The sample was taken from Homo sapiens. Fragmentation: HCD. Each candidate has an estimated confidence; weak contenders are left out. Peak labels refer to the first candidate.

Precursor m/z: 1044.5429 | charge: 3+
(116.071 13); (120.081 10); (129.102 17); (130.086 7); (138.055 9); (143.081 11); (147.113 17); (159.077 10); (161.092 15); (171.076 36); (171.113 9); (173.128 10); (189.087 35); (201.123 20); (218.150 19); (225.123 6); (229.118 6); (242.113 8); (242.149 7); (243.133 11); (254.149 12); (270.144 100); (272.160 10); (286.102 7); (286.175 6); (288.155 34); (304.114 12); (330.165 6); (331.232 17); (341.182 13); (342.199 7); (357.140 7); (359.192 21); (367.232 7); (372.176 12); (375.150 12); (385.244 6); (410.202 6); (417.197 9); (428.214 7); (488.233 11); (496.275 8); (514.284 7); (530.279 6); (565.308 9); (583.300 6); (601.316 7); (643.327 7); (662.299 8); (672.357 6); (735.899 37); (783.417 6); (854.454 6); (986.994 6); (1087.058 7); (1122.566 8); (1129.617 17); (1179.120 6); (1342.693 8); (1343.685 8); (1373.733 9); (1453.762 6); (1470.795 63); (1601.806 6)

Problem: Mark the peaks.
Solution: 270.144 -> b3-H2O | 1470.795 -> y13 | 735.899 -> y13²⁺ | 171.076 -> b2-H2O | 189.087 -> b2 | 288.155 -> b3 | 359.192 -> b4 | 201.123 -> y2-NH3 | 218.150 -> y2 | 147.113 -> y1 | 129.102 -> y1-H2O | 1129.617 -> y10 | 331.232 -> y3 | 161.092 -> a2 | 341.182 -> b4-H2O | 304.114 -> internal-STD | 375.150 -> internal-ASTD | 372.176 -> internal-LEE | 254.149 -> internal-TVA-H2O | 243.133 -> internal-LE | 159.077 -> internal-AS | 120.081 -> imm. F | 272.160 -> internal-TVA | 1373.733 -> y12 | 565.308 -> y10²⁺ | 171.113 -> internal-VA | 417.197 -> internal-STDI | 1343.685 -> y24²⁺ | 1122.566 -> y20²⁺ | 662.299 -> b7 | 428.214 -> b5-H2O | 342.199 -> internal-DIL | 286.102 -> internal-STD-H2O | 1087.058 -> y19²⁺ | 130.086 -> y1-NH3 | 1453.762 -> y13-NH3 | 225.123 -> internal-LE-H2O | 385.244 -> internal-LATV | 1601.806 -> y14 | 986.994 -> y17²⁺ | 286.175 -> internal-LAT | 330.165 -> internal-TDI | 229.118 -> internal-DI | 1179.120 -> y21²⁺

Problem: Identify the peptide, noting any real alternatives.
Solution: {"STVASTDILATVLEEMPPFPERESSILAK": "99%"}

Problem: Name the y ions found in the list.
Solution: y1, y2, y3, y10, y12, y13, y14, y17, y19, y20, y21 and y24.

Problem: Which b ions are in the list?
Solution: b2, b3, b4 and b7.

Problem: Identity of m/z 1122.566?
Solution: Identity of m/z 1122.566: y20²⁺ - the last 20 residues (ATVLEEMPPFPERESSILAK), charge 2+.